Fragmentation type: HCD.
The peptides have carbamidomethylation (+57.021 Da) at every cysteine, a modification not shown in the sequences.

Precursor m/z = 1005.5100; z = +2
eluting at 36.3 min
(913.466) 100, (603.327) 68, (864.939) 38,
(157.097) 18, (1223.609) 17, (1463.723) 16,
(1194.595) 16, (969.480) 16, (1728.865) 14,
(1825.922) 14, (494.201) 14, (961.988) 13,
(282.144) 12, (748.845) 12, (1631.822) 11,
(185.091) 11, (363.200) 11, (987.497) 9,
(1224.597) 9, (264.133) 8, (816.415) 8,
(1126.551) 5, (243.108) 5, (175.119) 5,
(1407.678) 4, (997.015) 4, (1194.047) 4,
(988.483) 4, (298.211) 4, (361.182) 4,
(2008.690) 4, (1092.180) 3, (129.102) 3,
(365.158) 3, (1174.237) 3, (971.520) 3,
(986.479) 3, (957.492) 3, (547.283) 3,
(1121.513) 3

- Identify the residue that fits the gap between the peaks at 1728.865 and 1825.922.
  A gap of 97.057 fits proline (P), residue mass 97.053.

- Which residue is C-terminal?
  Arginine, R.

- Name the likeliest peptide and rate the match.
  SPPPPAPTAPQPPGDPLMSR (prob. 99%)

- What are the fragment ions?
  [(157.097, "a2"), (175.119, "y1"), (185.091, "b2"), (264.133, "b3-H2O"), (282.144, "b3"), (361.182, "b4-H2O"), (363.200, "PPPA internal"), (547.283, "b6"), (603.327, "y5"), (816.415, "b9"), (864.939, "y17(2+)"), (913.466, "b10"), (961.988, "y19(2+)"), (969.480, "y9"), (1194.595, "y11"), (1407.678, "b15"), (1463.723, "y14"), (1631.822, "y16"), (1728.865, "y17"), (1825.922, "y18")]

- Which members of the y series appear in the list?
  y1, y5, y9, y11, y14, y16, y17, y18 and y19.